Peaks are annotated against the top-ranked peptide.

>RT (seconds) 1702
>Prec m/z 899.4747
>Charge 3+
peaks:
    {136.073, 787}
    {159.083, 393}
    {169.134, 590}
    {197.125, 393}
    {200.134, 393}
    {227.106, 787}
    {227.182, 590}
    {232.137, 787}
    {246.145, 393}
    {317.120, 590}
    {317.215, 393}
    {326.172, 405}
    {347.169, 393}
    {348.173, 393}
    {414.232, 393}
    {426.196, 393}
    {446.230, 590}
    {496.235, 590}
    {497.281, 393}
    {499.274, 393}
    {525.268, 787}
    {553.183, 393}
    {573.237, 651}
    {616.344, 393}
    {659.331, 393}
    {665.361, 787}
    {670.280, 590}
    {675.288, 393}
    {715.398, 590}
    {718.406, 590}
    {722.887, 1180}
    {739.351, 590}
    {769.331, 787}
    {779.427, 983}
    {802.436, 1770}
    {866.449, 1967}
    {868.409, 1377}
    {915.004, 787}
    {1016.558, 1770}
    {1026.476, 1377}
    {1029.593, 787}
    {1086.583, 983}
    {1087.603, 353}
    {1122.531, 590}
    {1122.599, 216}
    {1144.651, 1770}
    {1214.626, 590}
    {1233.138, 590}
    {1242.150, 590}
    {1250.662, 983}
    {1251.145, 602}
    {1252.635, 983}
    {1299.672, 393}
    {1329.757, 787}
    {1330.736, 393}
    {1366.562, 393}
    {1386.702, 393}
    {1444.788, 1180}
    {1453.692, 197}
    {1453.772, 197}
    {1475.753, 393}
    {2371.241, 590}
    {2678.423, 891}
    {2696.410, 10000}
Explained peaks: 232.137 y2 | 347.169 y3 | 446.230 y4 | 616.344 y6 | 715.398 y7 | 802.436 y8 | 1016.558 y10 | 1144.651 y11 | 1329.757 y13 | 197.125 b2 | 326.172 b3 | 525.268 b5 | 769.331 b7 | 868.409 b8 | 1026.476 b10 | 1252.635 b12 | 1122.531 b11-NH3 | 169.134 a2 | 426.196 internal PEQA
Putative peptide: VPEQADEVASILNGKQTLSVGIVDGR picked at isotope +1 (0.90)
Mods: none | Chemical formula: C115H195N33O41 | Bond coverage: 16 of 25 | Measured neutral mass: 2695.402 Da (M+1 peak)

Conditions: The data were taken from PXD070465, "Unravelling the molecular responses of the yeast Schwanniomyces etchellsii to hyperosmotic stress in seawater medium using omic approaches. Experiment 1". Experimental condition: organism: Schwanniomyces etchellsii; strain: CECT 11406; material: yeast cells. Proteins were cut into peptides with trypsin. The data come from TripleTOF 6600+.